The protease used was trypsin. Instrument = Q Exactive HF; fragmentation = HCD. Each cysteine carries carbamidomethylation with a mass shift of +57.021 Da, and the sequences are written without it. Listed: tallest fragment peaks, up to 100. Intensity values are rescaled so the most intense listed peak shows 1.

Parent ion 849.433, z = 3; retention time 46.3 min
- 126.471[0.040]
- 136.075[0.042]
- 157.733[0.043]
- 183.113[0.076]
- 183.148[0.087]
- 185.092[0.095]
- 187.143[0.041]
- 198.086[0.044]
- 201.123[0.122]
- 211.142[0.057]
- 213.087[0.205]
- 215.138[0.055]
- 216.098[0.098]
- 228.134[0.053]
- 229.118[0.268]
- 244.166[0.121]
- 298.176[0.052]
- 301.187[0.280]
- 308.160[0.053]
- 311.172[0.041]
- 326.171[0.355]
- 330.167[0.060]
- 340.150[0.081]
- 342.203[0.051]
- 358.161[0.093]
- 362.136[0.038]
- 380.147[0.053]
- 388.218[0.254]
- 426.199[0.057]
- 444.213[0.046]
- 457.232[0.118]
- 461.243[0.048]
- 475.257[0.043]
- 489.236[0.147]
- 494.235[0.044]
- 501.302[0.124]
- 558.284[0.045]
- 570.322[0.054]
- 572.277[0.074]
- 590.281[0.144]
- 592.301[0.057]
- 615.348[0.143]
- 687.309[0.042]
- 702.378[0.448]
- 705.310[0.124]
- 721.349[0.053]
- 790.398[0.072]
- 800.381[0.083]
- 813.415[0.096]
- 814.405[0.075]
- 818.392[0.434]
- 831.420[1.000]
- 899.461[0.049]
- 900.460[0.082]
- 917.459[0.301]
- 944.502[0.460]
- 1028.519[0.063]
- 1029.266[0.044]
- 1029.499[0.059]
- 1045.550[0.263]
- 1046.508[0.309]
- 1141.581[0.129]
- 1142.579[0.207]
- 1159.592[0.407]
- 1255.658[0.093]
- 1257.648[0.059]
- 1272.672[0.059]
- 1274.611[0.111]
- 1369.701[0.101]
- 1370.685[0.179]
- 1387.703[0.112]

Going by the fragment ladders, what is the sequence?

The neutral mass calculated from the precursor m/z 849.433 and charge 3+ is 2545.277 Da.

y series, read from the C-terminus, beginning at water plus a proton (19.018):
y2 244.166: +225.148 = perhaps K + P (order unknown)
y3 301.187: +57.021 = G
y4 388.218: +87.031 = S
y5 501.302: +113.084 = L/I
y6 615.348: +114.046 = N
y7 702.378: +87.030 = S
y8 831.420: +129.042 = E
y9 944.502: +113.082 = L/I
y10 1045.550: +101.048 = T
y12 1272.672: +227.122 = perhaps A + R, or L/I + N, or Q + V (order unknown)
MH+ - last y ion: 1273.61 = an unread stretch

Reading the b ions from the N-terminus, with a proton (1.007) as the start:
b2 213.087: +212.080 = perhaps D + P (order unknown)
b3 326.171: +113.084 = L/I
b4 489.236: +163.065 = Y
b5 590.281: +101.045 = T
b6 705.310: +115.029 = D
b7 818.392: +113.082 = L/I
b8 917.459: +99.067 = V
b9 1046.508: +129.049 = E
b10 1159.592: +113.084 = L/I
b11 1274.611: +115.019 = D
b12 1387.703: +113.092 = L/I

The complement of y 1045.550 lies 114.04 from b 1387.703: N

These steps get as far as [212.080]LYTDLVELDLNTLESNLSG[225.148], leaving the gaps open. Read L as L or I.

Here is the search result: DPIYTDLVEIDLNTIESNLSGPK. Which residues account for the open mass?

212.080: DP, 212.080 by calculation
225.148: PK, 225.148 by calculation
The whole peptide comes to 2545.280 Da, against 2545.277 measured.

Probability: 99%
Annotation:
m/z 244.166: y2+
m/z 301.187: y3+
m/z 388.218: y4+
m/z 501.302: y5+
m/z 615.348: y6+
m/z 702.378: y7+
m/z 831.420: y8+
m/z 944.502: y9+
m/z 1045.550: y10+
m/z 1272.672: y12+
m/z 213.087: b2+
m/z 326.171: b3+
m/z 489.236: b4+
m/z 590.281: b5+
m/z 705.310: b6+
m/z 818.392: b7+
m/z 917.459: b8+
m/z 1046.508: b9+
m/z 1159.592: b10+
m/z 1274.611: b11+
m/z 1387.703: b12+
m/z 813.415: y8-H2O+
m/z 814.405: y8-NH3+
m/z 1028.519: y10-NH3+
m/z 1142.579: y11-NH3+
m/z 1255.658: y12-NH3+
m/z 1370.685: y13-NH3+
m/z 308.160: b3-H2O+
m/z 572.277: b5-H2O+
m/z 800.381: b7-H2O+
m/z 899.461: b8-H2O+
m/z 1141.581: b10-H2O+
m/z 1369.701: b12-H2O+
m/z 185.092: a2+
m/z 298.176: a3+
m/z 790.398: a7+
m/z 183.113: int. LS-H2O
m/z 183.148: int. PI-CO
m/z 187.143: int. TI-CO
m/z 198.086: int. NT-H2O
m/z 201.123: int. LS
m/z 211.142: int. PI
m/z 215.138: int. TI
m/z 216.098: int. NT
m/z 228.134: int. LN
m/z 229.118: int. DL
m/z 330.167: int. TDL
m/z 340.150: int. EID-H2O
m/z 342.203: int. LVE
m/z 358.161: int. EID
m/z 362.136: int. YTD-H2O
m/z 380.147: int. YTD
m/z 457.232: int. DLVE
m/z 475.257: int. PIYT
m/z 136.075: immonium Y